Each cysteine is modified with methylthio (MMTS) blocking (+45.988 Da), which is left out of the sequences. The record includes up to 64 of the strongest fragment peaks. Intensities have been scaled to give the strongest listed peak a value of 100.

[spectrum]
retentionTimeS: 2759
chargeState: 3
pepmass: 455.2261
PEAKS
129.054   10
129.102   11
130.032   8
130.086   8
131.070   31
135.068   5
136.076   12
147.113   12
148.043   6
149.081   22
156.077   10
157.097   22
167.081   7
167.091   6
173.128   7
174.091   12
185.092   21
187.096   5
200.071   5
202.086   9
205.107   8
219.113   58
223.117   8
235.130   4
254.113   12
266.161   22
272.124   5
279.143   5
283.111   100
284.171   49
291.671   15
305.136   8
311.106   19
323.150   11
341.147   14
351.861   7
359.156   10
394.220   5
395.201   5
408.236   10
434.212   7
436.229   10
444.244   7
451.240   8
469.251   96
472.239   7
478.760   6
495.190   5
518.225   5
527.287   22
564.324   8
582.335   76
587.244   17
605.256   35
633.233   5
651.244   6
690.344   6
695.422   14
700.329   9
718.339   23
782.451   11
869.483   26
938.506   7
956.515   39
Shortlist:
  M[+15.9949]YPSSSLLGQHK, 99%
PTMs: oxidation on M1
Elemental formula: C59H94N16O19S
Matched intensity: 70%
Cleavages seen: 9 of 11
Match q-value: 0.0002
Neutral mass: 1362.656 Da
Termini: one end was not made by the enzyme
Residues the ladder does not order: M1-Y2, G9-Q10
Explained peaks: y1-H2O = 129.102, y1-NH3 = 130.086, Imm-Y = 136.076, y1 = 147.113, PS-CO internal = 157.097, PS-H2O internal = 167.081, PS internal = 185.092, y4(2+) = 235.130, PSS-H2O internal = 254.113, y2-H2O = 266.161, PSS internal = 272.124, a2 = 283.111, y2 = 284.171, y5(2+) = 291.671, b2 = 311.106, y10(3+) = 351.861, PSSS internal = 359.156, y3-H2O = 394.220, y3-NH3 = 395.201, LGQH internal = 436.229, y4-H2O = 451.240, y4 = 469.251, PSSSL internal = 472.239, y9(2+) = 478.760, b4 = 495.190, b5-CH4SO = 518.225, y10(2+) = 527.287, y5 = 582.335, b6-CH4SO = 605.256, b6-H2O = 651.244, y6 = 695.422, b7-CH4SO = 718.339, y7 = 782.451, y8 = 869.483, y9-H2O = 938.506, y9 = 956.515

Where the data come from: Sample origin: Marchantia polymorpha. Enzymatic digestion was performed using trypsin. How were the spectra acquired? On Orbitrap Exploris 480, using HCD.